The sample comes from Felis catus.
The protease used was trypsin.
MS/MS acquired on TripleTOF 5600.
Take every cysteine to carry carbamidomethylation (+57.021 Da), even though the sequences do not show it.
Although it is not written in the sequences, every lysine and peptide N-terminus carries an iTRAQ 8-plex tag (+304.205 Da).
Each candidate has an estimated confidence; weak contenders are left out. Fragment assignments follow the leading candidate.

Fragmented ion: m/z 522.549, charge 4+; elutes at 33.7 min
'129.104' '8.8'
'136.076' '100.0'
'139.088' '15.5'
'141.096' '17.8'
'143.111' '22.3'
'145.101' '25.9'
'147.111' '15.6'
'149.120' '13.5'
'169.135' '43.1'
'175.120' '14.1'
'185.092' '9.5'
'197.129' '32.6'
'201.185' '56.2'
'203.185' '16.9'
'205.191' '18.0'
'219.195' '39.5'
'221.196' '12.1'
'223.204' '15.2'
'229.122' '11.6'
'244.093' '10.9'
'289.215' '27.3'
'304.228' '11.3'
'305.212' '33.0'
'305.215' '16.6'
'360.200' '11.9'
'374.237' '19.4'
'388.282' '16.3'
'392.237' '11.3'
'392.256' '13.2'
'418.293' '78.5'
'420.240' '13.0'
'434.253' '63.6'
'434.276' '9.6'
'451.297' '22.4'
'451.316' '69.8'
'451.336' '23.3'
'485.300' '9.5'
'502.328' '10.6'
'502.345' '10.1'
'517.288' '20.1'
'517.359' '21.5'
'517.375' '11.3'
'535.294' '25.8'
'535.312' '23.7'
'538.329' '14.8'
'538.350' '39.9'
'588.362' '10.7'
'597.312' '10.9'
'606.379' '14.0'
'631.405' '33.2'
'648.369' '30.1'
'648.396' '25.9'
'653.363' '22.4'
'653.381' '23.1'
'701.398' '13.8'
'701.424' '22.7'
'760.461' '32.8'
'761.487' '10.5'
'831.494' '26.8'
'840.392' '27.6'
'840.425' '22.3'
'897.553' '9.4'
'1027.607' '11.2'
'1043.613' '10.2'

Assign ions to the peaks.
136.076: imm(Y), 305.212: tag ion, 392.237: y4-NH3++, 418.293: b1, 451.316: y1, 517.359: b2, 538.350: y2, 631.405: b3, 701.424: y3, 760.461: b4, 831.494: b5, 1027.607: b7

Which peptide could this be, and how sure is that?
LVNEAPVYPVYSK (high, 90%)

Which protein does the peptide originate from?
Signal transducing adaptor molecule 2 (STAM2, A0ABI7XRA2), residues 364 to 376.

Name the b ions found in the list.
b1, b2, b3, b4, b5 and b7.

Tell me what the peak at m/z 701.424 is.
The peak at m/z 701.424 is assigned to y3, which represents the last 3 residues (YSK), charge 1+.

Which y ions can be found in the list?
y1, y2 and y3.